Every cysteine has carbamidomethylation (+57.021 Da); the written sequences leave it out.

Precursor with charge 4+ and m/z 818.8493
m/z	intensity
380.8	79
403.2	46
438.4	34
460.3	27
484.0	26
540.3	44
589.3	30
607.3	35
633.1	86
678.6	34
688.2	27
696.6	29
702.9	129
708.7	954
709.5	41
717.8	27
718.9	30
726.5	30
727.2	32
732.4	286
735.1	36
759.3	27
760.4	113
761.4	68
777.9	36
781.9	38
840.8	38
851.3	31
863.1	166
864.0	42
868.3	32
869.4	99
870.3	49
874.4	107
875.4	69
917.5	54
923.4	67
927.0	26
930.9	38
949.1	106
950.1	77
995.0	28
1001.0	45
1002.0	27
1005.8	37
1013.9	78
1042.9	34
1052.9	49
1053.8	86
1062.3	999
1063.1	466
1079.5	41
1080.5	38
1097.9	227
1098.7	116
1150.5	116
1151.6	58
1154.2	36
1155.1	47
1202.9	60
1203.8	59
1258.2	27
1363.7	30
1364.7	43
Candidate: not identified

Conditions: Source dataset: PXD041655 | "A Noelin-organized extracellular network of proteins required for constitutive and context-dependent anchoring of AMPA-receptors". Species in the dataset: Mus musculus and Rattus norvegicus. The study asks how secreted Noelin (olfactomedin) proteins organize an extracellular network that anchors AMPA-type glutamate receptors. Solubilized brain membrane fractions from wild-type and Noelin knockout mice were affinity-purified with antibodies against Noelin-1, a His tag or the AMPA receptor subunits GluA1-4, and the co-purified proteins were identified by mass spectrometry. Brain membranes solubilized in ComplexioLyte buffers, immunoprecipitated, run briefly on SDS-PAGE, silver-stained lanes cut into 2-3 sections, in-gel trypsin digestion; nanoLC C18 acetic acid/acetonitrile gradient, Orbitrap Elite positive mode, top-10 CID. The sample: method: Orbitrap Elite, nanoLC-MS/MS, CID top-10, positive; genotype: wild type; treatment: affinity purification with anti-His-tag antibody. Digestion was done with trypsin. Note that fragmentation was by CID. Fragments were measured at unit resolution, so match them within 0.5 m/z.